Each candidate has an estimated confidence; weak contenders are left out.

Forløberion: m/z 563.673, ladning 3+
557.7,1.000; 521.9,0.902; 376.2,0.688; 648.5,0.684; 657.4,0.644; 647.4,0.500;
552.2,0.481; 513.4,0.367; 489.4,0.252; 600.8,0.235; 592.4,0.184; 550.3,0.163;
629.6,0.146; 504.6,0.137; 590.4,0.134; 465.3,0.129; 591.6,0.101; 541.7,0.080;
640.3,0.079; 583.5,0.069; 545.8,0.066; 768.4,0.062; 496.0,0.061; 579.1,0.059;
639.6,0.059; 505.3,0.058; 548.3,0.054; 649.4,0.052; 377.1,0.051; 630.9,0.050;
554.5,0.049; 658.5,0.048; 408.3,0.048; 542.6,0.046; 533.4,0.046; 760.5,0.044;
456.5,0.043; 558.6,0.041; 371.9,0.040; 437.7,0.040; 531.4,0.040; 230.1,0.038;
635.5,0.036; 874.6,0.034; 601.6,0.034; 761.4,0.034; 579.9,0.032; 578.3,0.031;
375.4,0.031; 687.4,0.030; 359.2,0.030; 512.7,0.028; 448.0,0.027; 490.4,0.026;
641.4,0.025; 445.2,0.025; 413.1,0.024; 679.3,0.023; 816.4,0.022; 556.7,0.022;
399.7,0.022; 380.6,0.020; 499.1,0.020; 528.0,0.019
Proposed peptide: K(+229.16)SNQQNLGTIK(+229.16) (50%) / (+229.16)-KSNQQNLGTIK(+229.16) (45%)
The doubt is over which residue is modified.
Measured neutral mass: 1687.997 Da
Fragment assignments for the first candidate: 376.2 [y1 +K(+229.16)], 489.4 [y2 +I], 590.4 [y3 +T], 647.4 [y4 +G], 760.5 [y5 +L], 874.6 [y6 +N], 445.2 [b2 +K(+229.16)S], 687.4 [b4 +NQ], 465.3 [b6^2+ +QN], 521.9 [b7^2+ +L], 550.3 [b8^2+ +G], 600.8 [b9^2+ +T], 657.4 [b10^2+ +I], 629.6 [y4-H2O], 648.5 [b10-H2O^2+], 531.4 [a3], 557.7 [prec-H2O^3+], 377.1 [y1 isotope], 490.4 [y2 isotope]

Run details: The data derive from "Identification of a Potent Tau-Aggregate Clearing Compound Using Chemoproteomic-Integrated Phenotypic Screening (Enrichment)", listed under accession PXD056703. The sample comes from Homo sapiens. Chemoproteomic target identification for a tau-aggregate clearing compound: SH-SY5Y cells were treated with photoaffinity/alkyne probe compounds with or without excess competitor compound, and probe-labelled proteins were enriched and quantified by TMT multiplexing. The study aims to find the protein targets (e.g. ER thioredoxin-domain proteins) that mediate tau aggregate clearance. Conditions of this sample: strain: SH-SY5Y; material: cell lysate; extract: streptavidin enrichment of probe-labelled proteins. The peptides result from digestion with trypsin. The instrument in this experiment was Orbitrap Fusion Lumos; ions were fragmented by CID. Fragment tolerance: 0.5 m/z.